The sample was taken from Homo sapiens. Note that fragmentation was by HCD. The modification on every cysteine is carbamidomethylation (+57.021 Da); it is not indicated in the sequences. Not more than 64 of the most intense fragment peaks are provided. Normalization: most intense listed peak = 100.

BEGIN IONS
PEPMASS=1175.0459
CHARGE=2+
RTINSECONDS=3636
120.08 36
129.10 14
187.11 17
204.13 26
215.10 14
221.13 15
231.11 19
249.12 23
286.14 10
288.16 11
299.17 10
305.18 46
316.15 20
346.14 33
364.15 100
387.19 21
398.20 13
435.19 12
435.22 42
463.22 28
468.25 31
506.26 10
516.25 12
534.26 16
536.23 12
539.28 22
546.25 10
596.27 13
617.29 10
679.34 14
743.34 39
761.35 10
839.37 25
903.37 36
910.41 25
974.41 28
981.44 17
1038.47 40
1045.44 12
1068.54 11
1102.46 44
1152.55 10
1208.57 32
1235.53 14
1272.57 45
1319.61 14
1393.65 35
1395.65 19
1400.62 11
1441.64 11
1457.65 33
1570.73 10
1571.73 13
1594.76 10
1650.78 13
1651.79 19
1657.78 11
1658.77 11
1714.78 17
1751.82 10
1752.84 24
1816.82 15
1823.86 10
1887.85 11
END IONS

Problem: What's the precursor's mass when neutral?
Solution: By the relation M = (m/z − 1.00728) × 2, M is 2348.077 Da.

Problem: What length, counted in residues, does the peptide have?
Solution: It contains 24 residues.

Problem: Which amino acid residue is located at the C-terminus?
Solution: The residue is lysine (K).

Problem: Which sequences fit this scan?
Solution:
  FTDVATGSLGQGLGAACGM[+15.9949]AYTGK | confident

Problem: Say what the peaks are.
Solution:
mz,ion
120.08,immonium F
129.10,y1-H2O+
187.11,y2-NH3+
204.13,y2+
215.10,internal DV
221.13,a2+
231.11,b2-H2O+
249.12,b2+
286.14,internal DVA
288.16,y3-NH3+
299.17,internal LGQ
305.18,y3+
316.15,internal TDV
346.14,b3-H2O+
364.15,b3+
387.19,internal TDVA
435.22,a4+
463.22,b4+
468.25,y4+
506.26,a5+
516.25,b5-H2O+
534.26,b5+
539.28,y5+
617.29,b6-H2O+
679.34,y7-CH4SO+
743.34,y7+
761.35,b8-H2O+
839.37,y8-CH4SO+
903.37,y8+
910.41,y9-CH4SO+
974.41,y9+
981.44,y10-CH4SO+
1038.47,y11-CH4SO+
1045.44,y10+
1102.46,y11+
1208.57,y13-CH4SO+
1272.57,y13+
1393.65,y15-CH4SO+
1400.62,y14+
1457.65,y15+
1570.73,y16+
1571.73,y16+ isotope
1650.78,y18-CH4SO+
1651.79,y18-CH4SO+ isotope
1657.78,y17+
1714.78,y18+